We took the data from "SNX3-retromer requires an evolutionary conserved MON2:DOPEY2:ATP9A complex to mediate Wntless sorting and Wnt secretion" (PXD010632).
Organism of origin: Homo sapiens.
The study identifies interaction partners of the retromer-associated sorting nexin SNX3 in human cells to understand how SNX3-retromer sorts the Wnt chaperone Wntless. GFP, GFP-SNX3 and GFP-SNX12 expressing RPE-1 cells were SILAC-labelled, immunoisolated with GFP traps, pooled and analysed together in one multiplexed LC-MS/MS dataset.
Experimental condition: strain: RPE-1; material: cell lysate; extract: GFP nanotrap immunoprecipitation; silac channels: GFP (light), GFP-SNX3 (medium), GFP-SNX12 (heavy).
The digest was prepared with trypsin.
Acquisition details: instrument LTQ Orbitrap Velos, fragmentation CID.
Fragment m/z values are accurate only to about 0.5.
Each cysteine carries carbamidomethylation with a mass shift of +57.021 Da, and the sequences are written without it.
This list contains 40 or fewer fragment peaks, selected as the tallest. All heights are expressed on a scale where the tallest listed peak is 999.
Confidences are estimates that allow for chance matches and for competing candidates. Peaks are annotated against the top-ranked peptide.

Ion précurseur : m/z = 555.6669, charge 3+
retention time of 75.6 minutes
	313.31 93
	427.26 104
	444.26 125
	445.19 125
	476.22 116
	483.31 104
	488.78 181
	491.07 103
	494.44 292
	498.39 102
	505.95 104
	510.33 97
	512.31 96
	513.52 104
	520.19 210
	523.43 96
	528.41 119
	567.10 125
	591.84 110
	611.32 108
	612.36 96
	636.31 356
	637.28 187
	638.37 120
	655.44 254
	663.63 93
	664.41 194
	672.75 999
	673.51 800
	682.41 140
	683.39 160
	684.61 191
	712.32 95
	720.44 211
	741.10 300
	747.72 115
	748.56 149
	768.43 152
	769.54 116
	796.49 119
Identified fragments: b9++ at 505.95; y9++ at 510.33; y6 at 655.44; y12++ at 672.75; b13++ at 720.44; y13++ at 741.10; y7 at 768.43
Interpretation: ALK(+8.01)PEVDK(+8.01)LNIMAAK(+8.01)
Conf.: 0.99
Mods: a heavy SILAC label on K3, a heavy SILAC label on K8 and a heavy SILAC label on K15 | Error: +1.9 ppm | Explained intensity: 29% | Cleavages seen: 6 of 14 | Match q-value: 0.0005 | Protein's organism: Homo sapiens | Observed mass: 1663.979 Da | Order not fixed by the main ion series: A1-L2, P4-V6, D7-K8, N10-A13, A14-K15